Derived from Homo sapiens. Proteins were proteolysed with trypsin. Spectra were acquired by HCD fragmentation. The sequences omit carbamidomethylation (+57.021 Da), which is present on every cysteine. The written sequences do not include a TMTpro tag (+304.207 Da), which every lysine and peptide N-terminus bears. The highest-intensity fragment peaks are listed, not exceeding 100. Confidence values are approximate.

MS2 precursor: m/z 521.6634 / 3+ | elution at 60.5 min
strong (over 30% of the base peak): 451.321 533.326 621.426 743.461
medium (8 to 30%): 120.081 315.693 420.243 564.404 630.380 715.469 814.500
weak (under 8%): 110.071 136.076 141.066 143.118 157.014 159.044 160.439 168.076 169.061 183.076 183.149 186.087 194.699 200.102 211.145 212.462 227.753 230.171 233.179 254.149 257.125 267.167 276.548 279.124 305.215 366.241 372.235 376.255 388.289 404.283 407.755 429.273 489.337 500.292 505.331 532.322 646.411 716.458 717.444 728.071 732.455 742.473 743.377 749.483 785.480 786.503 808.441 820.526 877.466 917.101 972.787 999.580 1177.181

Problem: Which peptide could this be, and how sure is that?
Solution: DLPLAQGIK (confidence 0.99)

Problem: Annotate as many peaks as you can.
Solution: 533.33 = b2, 451.32 = y1, 743.46 = b4, 621.43 = y3, 420.24 = b1, 814.50 = b5, 564.40 = y2, 630.38 = b3, 715.47 = a4, 732.46 = y4-NH3, 200.10 = int. AQ, 505.33 = a2, 305.22 = cleaved tag, 186.09 = int. QG, 257.13 = int. AQG, 749.48 = y4, 211.15 = int. LP, 183.15 = int. LP-CO, 999.58 = b7, 820.53 = y5, 786.50 = a5

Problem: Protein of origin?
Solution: Alpha-aminoadipic semialdehyde dehydrogenase (ALDH7A1, P49419), residues 529 to 537.